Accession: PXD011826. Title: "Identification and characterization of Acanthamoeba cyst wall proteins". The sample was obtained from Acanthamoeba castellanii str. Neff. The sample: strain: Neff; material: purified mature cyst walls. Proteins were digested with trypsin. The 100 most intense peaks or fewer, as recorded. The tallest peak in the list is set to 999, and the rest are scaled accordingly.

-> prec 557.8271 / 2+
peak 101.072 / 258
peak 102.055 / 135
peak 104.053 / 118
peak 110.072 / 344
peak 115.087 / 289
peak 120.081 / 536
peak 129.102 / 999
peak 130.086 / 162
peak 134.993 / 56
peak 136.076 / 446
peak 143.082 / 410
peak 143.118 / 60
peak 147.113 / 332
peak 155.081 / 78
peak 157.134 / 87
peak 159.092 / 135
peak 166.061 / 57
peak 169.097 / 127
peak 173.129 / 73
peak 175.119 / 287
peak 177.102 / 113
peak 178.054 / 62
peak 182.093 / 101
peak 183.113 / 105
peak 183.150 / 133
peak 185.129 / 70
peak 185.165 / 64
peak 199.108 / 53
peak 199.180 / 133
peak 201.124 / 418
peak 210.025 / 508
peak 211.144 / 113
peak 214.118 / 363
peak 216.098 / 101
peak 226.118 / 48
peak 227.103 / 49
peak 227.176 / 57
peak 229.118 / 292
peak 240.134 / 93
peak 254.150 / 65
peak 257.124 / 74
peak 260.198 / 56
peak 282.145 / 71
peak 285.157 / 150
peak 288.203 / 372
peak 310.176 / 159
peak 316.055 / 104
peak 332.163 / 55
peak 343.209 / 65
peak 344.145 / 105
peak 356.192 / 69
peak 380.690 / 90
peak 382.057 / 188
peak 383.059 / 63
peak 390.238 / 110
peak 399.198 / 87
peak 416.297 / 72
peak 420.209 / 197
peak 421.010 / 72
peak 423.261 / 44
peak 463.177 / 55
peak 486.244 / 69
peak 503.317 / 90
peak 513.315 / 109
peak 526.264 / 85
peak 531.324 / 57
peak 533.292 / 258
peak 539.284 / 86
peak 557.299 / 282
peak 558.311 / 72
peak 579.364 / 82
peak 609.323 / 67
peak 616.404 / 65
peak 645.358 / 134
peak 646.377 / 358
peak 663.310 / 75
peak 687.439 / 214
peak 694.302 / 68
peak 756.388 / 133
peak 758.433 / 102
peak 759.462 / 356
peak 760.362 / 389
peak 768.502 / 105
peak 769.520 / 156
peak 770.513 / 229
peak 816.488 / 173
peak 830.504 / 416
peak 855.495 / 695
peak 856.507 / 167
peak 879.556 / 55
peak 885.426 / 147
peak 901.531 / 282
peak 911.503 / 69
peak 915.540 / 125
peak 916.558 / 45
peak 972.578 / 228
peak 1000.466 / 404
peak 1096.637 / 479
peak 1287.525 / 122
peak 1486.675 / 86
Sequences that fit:
1. AAAAALLLGSEK, probability 0.99
Modified residues: none; Elemental formula: C49H87N13O16; Matched intensity: 29%; Cleavages seen: 8 of 11; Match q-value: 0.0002; From protein: Uncharacterized protein (ACA1_321030, L8GR48); Residues whose order the peaks leave open: G9-E11
Assignments: y1 (147.113) | y4 (420.209) | y5 (533.292) | y6 (646.377) | y7 (759.462) | y8 (830.504) | y9 (901.531) | y10 (972.578) | b2 (143.082) | b3 (214.118) | b4 (285.157) | b5 (356.192) | y1-H2O (129.102) | y1-NH3 (130.086) | a2 (115.087) | immonium E (102.055)